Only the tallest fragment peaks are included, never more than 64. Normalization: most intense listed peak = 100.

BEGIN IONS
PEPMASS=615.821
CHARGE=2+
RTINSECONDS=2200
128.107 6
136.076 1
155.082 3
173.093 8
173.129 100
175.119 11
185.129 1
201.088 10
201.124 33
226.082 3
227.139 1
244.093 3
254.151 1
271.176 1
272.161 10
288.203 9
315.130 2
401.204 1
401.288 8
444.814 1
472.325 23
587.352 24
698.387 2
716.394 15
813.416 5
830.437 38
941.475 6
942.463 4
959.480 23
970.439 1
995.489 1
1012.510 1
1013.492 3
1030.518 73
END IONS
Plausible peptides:
1) SIAENEDALLR 0.99
Calculated mass: 1229.6252 Da | Intensity explained: 96% | Source protein: Neuronal acetylcholine receptor subunit beta-3 (CHRNB3, Q05901) | Species: Homo sapiens | Observed mass: 1229.627 Da | Residues the ladder does not order: S1-I2
Peak labels:
* 173.093 = int AE-CO
* 173.129 = a2
* 175.119 = y1
* 185.129 = int IA
* 201.088 = int AE
* 201.124 = b2
* 226.082 = int EN-H2O
* 244.093 = int EN
* 254.151 = b3-H2O
* 271.176 = y2-NH3
* 272.161 = b3
* 288.203 = y2
* 315.130 = int AEN
* 401.204 = b4
* 401.288 = y3
* 472.325 = y4
* 587.352 = y5
* 698.387 = y6-H2O
* 716.394 = y6
* 813.416 = y7-NH3
* 830.437 = y7
* 941.475 = y8-H2O
* 959.480 = y8
* 1012.510 = y9-H2O
* 1013.492 = y9-NH3
* 1030.518 = y9

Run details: Species: Homo sapiens. Acquired with HCD fragmentation.